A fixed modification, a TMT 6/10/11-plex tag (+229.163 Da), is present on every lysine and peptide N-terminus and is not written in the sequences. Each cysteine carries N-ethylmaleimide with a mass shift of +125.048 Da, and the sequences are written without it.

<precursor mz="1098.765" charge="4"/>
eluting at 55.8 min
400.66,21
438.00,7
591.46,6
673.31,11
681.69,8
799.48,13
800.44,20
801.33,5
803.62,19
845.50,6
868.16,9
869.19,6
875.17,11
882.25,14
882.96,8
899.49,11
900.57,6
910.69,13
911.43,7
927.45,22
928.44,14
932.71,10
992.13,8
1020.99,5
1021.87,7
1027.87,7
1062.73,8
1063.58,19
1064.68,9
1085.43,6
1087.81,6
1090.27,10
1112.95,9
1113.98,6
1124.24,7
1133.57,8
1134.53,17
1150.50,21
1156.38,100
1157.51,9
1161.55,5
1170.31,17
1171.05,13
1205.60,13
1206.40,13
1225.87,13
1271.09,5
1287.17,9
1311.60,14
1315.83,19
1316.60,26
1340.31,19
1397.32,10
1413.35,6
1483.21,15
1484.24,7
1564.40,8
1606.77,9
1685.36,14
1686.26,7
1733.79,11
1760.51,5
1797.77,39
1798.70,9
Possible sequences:
#1 RAGLGDGAPPGSYGNYGYANTGYNACEEENDRLTESLR (0.90)
Chemical formula: C183[13C]4H280N53[15N]O67S; Explained intensity: 38%; Taxon: Mus musculus; Neutral mass: 4391.031 Da
Fragment matches:
400.66,21 b6 2+
438.00,7 y7 2+
591.46,6 ?
673.31,11 ?
681.69,8 ?
799.48,13 b6
800.44,20 b15 2+
801.33,5 ?
803.62,19 ?
845.50,6 ?
868.16,9 ?
869.19,6 ?
875.17,11 ?
882.25,14 b16 2+
882.96,8 ?
899.49,11 a8
900.57,6 ?
910.69,13 b17 2+
911.43,7 ?
927.45,22 b8
928.44,14 b8 M+1
932.71,10 ?
992.13,8 b18 2+
1020.99,5 ?
1021.87,7 ?
1027.87,7 b19 2+
1062.73,8 y17 2+
1063.58,19 ?
1064.68,9 ?
1085.43,6 ?
1087.81,6 ?
1090.27,10 ?
1112.95,9 y18 2+
1113.98,6 ?
1124.24,7 ?
1133.57,8 ?
1134.53,17 ?
1150.50,21 ?
1156.38,100 ?
1157.51,9 ?
1161.55,5 ?
1170.31,17 y19 2+
1171.05,13 ?
1205.60,13 y20 2+
1206.40,13 ?
1225.87,13 b32 3+
1271.09,5 ?
1287.17,9 y21 2+
1311.60,14 ?
1315.83,19 y22 2+
1316.60,26 ?
1340.31,19 b35 3+
1397.32,10 y23 2+
1413.35,6 ?
1483.21,15 ?
1484.24,7 ?
1564.40,8 y26 2+
1606.77,9 ?
1685.36,14 ?
1686.26,7 ?
1733.79,11 ?
1760.51,5 ?
1797.77,39 y32 2+
1798.70,9 ?

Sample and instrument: Biological source: Mus musculus. Peptides were generated by digestion with trypsin. Instrument: LTQ Orbitrap Velos; fragmentation: CID. MS2 resolution: low (0.5 m/z tolerance).